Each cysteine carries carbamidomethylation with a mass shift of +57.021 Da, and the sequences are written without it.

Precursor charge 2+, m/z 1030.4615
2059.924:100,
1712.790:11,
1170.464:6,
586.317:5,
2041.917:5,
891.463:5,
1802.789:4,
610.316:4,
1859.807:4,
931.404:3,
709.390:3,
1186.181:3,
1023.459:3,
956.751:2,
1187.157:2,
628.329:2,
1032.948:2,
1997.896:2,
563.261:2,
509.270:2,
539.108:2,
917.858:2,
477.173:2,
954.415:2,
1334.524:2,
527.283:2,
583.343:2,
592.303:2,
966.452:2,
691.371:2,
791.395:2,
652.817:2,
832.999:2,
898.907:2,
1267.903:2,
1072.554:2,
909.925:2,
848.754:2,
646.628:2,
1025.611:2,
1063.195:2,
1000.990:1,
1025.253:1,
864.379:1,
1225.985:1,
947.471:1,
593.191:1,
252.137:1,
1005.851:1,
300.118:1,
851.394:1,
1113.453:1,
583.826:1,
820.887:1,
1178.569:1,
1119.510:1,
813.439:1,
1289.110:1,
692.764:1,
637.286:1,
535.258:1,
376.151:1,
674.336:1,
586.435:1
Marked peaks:
ion	m/z
y_4	563.261
y_9	1113.453
y_10 +G	1170.464
y_16	1802.789
y_17 +G	1859.807
b_6	527.283
b_7 +T	628.329
b_10 +VYG	947.471
b_6-H2O	509.270
b_7-H2O	610.316
b_8-H2O	709.390
precursor	2059.924
Interpretation: VTGPTATVYGCGM(ox)SVDLCR
Probability correct: 90%
Modified residues: oxidation on M13; Error: -4.3 ppm; Cleavages seen: 7 of 18; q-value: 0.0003; Protein: Threonine--tRNA ligase, mitochondrial (Tars2, Q3UQ84); Organism: Mus musculus; Neutral mass: 2058.908 Da

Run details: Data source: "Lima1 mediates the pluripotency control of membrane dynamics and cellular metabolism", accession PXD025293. Sample source (organism): Mus musculus. Conditions of this sample: treatment: proximity-dependent biotinylation of Lima1 interactors; extract: anti-biotin antibody enrichment of biotinylated peptides. For digestion, trypsin was used. What were the spectra measured on? timsTOF Pro. Fragments with a clear isotope pattern were recalculated as singly charged ions.